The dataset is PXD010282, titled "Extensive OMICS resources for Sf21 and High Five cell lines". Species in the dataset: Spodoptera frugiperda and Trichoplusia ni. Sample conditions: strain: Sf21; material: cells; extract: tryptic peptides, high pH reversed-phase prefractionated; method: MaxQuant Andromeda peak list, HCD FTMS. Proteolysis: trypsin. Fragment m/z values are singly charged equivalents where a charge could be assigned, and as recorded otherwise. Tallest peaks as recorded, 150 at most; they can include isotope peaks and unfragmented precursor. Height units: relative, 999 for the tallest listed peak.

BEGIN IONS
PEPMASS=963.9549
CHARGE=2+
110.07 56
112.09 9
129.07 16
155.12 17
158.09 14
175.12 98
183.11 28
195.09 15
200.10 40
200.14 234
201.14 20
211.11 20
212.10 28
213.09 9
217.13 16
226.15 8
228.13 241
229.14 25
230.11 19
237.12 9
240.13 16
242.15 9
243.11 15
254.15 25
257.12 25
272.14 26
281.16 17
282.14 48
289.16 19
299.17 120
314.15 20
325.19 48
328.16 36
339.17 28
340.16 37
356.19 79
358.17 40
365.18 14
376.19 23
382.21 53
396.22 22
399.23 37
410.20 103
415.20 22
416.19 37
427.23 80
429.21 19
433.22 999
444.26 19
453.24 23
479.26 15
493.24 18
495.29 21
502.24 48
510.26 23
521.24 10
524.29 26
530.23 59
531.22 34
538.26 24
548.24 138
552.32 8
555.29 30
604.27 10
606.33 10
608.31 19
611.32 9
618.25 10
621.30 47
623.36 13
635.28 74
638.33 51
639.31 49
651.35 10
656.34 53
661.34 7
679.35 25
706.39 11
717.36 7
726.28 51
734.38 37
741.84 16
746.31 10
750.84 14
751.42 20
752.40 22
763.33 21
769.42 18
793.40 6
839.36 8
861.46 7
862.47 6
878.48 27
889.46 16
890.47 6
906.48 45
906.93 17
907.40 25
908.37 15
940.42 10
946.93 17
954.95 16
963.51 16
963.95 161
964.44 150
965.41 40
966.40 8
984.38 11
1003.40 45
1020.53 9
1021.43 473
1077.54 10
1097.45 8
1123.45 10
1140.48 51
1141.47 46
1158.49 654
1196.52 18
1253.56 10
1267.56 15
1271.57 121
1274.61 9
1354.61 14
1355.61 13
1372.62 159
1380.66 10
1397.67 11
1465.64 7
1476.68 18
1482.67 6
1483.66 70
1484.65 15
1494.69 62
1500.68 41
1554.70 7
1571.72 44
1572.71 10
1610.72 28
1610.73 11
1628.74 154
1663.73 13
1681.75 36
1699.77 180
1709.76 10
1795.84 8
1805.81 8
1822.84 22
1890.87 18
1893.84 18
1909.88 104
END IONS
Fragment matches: 175.12 = y1+ | 289.16 = y2+ | 376.19 = y3+ | 433.22 = y4+ | 548.24 = y5+ | 635.28 = y6+ | 763.33 = y7+ | 1021.43 = y11+ | 1158.49 = y12+ | 1271.57 = y13+ | 1372.62 = y14+ | 1500.68 = y15+ | 750.84 = y15++ | 1571.72 = y16+ | 1628.74 = y17+ | 1699.77 = y18+ | 906.93 = y19++ | 228.13 = b2+ | 299.17 = b3+ | 356.19 = b4+ | 427.23 = b5+ | 555.29 = b6+ | 656.34 = b7+ | 769.42 = b8+ | 906.48 = b9+ | 1020.53 = b11+ | 1077.54 = b12+ | 1494.69 = b16+ | 158.09 = y1-NH3+ | 272.14 = y2-NH3+ | 415.20 = y4-H2O+ | 416.19 = y4-NH3+ | 530.23 = y5-H2O+ | 618.25 = y6-NH3+ | 746.31 = y7-NH3+ | 1140.48 = y12-H2O+ | 1141.47 = y12-NH3+ | 1253.56 = y13-H2O+ | 1354.61 = y14-H2O+ | 1482.67 = y15-H2O+ | 1483.66 = y15-NH3+ | 741.84 = y15-H2O++ | 1554.70 = y16-NH3+ | 1610.72 = y17-H2O+ | 1681.75 = y18-H2O+ | 1795.84 = y19-NH3+ | 211.11 = b2-NH3+ | 281.16 = b3-H2O+ | 282.14 = b3-NH3+ | 339.17 = b4-NH3+ | 410.20 = b5-NH3+ | 538.26 = b6-NH3+ | 638.33 = b7-H2O+ | 639.31 = b7-NH3+ | 889.46 = b9-NH3+ | 1476.68 = b16-H2O+ | 200.14 = a2+ | 399.23 = a5+ | 878.48 = a9+ | 954.95 = prec-H2O++ | 963.95 = prec++ | 129.07 = AG internal | 195.09 = HG internal | 200.10 = AQ internal | 212.10 = QT-H2O internal | 230.11 = QT internal | 242.15 = LAG internal | 257.12 = GAQ internal | 328.16 = AGAQ internal | 358.17 = GAQT internal | 110.07 = immonium H | 112.09 = immonium R-NH3 | 201.14 = a2+ isotope | 229.14 = b2+ isotope | 1355.61 = y14-H2O+ isotope | 1484.65 = y15-NH3+ isotope | 1572.71 = y16+ isotope
Proposed sequence: NLAGAQTIHGGGSQSN[Deamidated]GSNR, 0.99
Theoretical neutral mass: 1925.8940 Da; Precursor mass error: +0.7 ppm; Matched intensity: 78%; Protein: SFRICE_008279 (SFRICE_008279, A0A2H1WYU6); Measured neutral mass: 1925.895 Da